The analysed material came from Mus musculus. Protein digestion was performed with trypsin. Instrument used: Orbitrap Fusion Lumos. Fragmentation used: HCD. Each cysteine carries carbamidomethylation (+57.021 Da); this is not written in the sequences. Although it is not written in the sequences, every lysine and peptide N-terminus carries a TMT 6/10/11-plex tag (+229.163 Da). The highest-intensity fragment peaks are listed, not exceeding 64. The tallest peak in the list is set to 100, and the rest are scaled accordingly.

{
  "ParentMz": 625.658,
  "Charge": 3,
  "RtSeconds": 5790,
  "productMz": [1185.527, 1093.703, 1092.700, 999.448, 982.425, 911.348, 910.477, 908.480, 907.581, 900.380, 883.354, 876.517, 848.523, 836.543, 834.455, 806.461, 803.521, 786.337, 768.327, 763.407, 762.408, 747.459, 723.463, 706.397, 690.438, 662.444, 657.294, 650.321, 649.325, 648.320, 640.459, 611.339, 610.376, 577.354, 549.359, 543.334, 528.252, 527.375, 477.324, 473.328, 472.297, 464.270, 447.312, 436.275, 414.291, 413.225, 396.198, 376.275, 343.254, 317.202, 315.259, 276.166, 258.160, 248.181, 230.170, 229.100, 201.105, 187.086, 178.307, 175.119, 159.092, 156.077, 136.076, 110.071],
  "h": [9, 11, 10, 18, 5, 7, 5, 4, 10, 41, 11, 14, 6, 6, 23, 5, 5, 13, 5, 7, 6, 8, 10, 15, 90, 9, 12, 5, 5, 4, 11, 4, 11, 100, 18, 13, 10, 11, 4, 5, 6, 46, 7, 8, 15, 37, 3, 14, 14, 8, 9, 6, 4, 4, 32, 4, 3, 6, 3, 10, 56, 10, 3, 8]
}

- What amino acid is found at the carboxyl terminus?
  It is arginine (R).

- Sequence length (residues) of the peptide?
  The peptide has 13 residues.

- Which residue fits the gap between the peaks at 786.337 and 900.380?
  A residue mass of 114.043, that of asparagine (N), matches the observed gap of 114.043.

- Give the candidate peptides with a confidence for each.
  {"SFLIWVNEEDHTR": "confident"}

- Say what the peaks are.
  577.354 (b3) | 690.438 (b4) | 159.092 (Imm-W) | 464.270 (b2) | 900.380 (y7) | 413.225 (y3) | 230.170 (intact tag) | 999.448 (y8) | 549.359 (a3) | 876.517 (b5) | 786.337 (y6) | 657.294 (y5) | 883.354 (y7-17) | 528.252 (y4) | 175.119 (y1) | 1185.527 (y9) | 662.444 (a4) | 110.071 (Imm-H) | 317.202 (b1) | 436.275 (a2) | 848.523 (a5) | 276.166 (y2) | 768.327 (y6-18) | 982.425 (y8-17) | 396.198 (y3-17)

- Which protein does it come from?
  Creatine kinase U-type, mitochondrial (Ckmt1, P30275), residues 258 to 270.

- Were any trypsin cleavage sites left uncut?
  No site was missed.

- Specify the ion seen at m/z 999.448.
  What appears at m/z 999.448 is y8, namely the last 8 residues (VNEEDHTR), charge 1+.